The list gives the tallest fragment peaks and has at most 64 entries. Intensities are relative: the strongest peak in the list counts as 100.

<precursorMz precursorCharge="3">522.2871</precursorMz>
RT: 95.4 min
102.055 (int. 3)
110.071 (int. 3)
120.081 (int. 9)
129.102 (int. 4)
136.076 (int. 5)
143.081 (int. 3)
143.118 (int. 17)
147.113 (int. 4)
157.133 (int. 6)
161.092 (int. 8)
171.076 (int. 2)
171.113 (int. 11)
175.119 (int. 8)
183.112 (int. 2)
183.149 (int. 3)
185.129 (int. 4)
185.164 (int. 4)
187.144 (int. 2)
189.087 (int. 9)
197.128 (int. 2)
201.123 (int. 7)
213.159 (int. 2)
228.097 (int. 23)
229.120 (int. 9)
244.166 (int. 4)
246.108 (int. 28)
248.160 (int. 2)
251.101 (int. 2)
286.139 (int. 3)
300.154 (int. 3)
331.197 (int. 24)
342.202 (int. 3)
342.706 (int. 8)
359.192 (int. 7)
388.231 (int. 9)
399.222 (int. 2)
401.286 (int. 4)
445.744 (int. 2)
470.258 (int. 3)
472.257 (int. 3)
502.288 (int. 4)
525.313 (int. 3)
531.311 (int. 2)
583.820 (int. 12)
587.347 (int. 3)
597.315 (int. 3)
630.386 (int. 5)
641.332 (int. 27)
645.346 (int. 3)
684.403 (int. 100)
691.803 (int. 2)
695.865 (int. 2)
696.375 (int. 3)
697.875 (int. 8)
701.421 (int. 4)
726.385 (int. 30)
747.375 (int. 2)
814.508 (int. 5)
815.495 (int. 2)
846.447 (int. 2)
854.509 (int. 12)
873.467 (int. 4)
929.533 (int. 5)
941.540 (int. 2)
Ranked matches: {"LGIDYIDIYRPAR": 0.99}
PTMs: none; Chemical formula: C72H113N19O20; Theoretical neutral mass: 1563.8409 Da; Precursor error: -0.9 ppm; Share of listed intensity explained: 30%; Bonds covered: 8 of 12; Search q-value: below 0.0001; From protein: Oxidoreductase (RL3415, Q1MDS4); Location: 114-126; Protein's organism: Rhizobium johnstonii; Measured neutral mass: 1563.839 Da; Order not fixed by the main ion series: I8-A12
Interpreted peaks: 175.119: y1 | 388.231: y6^2 | 445.744: y7^2 | 502.288: y8^2 | 583.820: y9^2 | 641.332: y10^2 | 697.875: y11^2 | 726.385: y12^2 | 171.113: b2 | 399.222: b4 | 695.865: b12^2 | 645.346: y5-17 | 873.467: y7-17 | 143.118: a2 | 286.139: int. GID | 342.202: int. IDI | 136.076: Imm-Y

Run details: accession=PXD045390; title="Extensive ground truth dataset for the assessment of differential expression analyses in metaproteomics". The peptides result from digestion with trypsin. Acquisition: HCD on Orbitrap Exploris 480.